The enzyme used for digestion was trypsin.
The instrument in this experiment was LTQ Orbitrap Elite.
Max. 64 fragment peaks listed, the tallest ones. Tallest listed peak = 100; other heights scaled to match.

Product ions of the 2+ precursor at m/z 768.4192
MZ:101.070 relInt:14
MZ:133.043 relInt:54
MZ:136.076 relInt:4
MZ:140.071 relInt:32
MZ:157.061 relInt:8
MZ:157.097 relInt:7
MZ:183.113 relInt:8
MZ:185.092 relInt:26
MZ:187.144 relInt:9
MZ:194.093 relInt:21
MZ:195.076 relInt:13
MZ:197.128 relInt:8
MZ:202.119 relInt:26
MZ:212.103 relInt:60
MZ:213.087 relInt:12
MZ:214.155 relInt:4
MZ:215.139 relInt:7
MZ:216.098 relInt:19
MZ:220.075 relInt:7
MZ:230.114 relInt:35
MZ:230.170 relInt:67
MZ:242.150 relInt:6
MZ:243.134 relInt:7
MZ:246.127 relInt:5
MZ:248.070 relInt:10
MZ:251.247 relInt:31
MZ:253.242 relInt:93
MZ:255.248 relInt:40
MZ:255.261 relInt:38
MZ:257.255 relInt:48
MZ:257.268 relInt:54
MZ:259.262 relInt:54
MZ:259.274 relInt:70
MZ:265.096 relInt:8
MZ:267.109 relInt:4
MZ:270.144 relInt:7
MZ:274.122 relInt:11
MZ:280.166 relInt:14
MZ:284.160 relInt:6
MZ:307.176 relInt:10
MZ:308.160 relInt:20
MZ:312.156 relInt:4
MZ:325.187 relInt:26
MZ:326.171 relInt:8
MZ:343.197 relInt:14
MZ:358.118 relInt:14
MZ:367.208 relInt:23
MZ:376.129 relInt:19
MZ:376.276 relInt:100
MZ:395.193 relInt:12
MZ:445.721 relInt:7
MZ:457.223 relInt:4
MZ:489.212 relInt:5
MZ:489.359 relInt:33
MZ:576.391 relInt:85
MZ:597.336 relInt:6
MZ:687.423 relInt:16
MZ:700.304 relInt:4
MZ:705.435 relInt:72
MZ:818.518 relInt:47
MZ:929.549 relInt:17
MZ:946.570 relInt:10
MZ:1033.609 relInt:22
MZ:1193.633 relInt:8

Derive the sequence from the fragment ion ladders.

Precursor m/z = 768.4192, charge = 2+, neutral mass = 1534.824 Da.

y series, read from the C-terminus, starting from water plus a proton (19.018):
y1 376.276: +357.258 = K(+229.16)
y2 489.359: +113.083 = L/I
y3 576.391: +87.032 = S
y4 705.435: +129.044 = E
y5 818.518: +113.083 = L/I
y6 946.570: +128.052 = Q
y7 1033.609: +87.039 = S
y8 1193.633: +160.024 = C(+57.02)
Intact peptide (MH+) less the final y ion: 342.20 = a gap, perhaps R + W

From a start of one proton (1.007), the b ions read from the N-terminal end:
b2 230.114: +229.107 = a gap, perhaps Q + T
b3 343.197: +113.083 = L/I

What the steps support is <gap 229.107>LC(cam)SQLESLK(tmt); they leave the rest open. Read L as L or I.

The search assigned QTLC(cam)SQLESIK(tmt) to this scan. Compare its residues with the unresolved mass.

Gap 229.107 -> QT (229.106)
The peptide's calculated mass is 1534.823 Da.

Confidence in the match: 99%
Peak identities: y(1) = 376.276, y(3) = 576.391, y(4) = 705.435, intact tag = 230.170, b(2)-H2O = 212.103, imm. C(cam) = 133.043, y(5) = 818.518, b(2) = 230.114, y(2) = 489.359, a(2) = 202.119, b(3)-H2O = 325.187, y(7) = 1033.609, int(C(cam)SQ) = 376.129, y(6)-NH3 = 929.549, y(4)-H2O = 687.423, int(C(cam)SQ-H2O) = 358.118, a(1) = 101.070, b(3) = 343.197, b(2)-NH3 = 213.087, y(6) = 946.570, y(8) = 1193.633, b(3)-NH3 = 326.171, int(LC(cam)SQ) = 489.212, b(6)-H2O = 700.304